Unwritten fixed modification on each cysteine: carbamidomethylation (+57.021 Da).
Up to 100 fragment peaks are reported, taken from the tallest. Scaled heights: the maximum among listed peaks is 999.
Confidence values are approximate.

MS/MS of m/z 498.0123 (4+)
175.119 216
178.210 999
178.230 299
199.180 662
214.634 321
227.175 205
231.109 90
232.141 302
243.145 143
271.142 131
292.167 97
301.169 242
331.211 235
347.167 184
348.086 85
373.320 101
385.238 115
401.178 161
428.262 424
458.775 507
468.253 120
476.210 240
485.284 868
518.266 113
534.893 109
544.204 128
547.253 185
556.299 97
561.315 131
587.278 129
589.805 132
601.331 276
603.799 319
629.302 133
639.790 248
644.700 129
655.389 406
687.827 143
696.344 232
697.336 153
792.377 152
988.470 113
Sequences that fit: {"DK[GG]QNLHENLQGLGPGVR": 0.99}
Modified residues: a diglycine remnant of ubiquitin on K2; Calculated monoisotopic mass: 1988.0188 Da; Share of listed intensity explained: 36%; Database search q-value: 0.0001; Protein's organism: Homo sapiens; Precursor neutral mass: 1988.020 Da; Order taken from the database: D1-N8, G15-V16
Matched peaks: 175.119: y1+; 214.634: y4++; 243.145: y5++; 331.211: y3+; 428.262: y4+; 468.253: y5-NH3+; 485.284: y5+; 547.253: b8++; 603.799: b9++; 655.389: y7+; 687.827: b11-NH3++; 696.344: b11++

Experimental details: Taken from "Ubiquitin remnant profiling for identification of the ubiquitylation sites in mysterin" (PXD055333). Species: Homo sapiens. Sample details: strain: HEK293T; material: cells; genotype: mysterin RING finger mutant (H4014N) overexpression; extract: K-ε-GG ubiquitin remnant peptide enrichment. Cleavage enzyme: trypsin. Fragmentation by HCD; spectra measured on Orbitrap Fusion Lumos.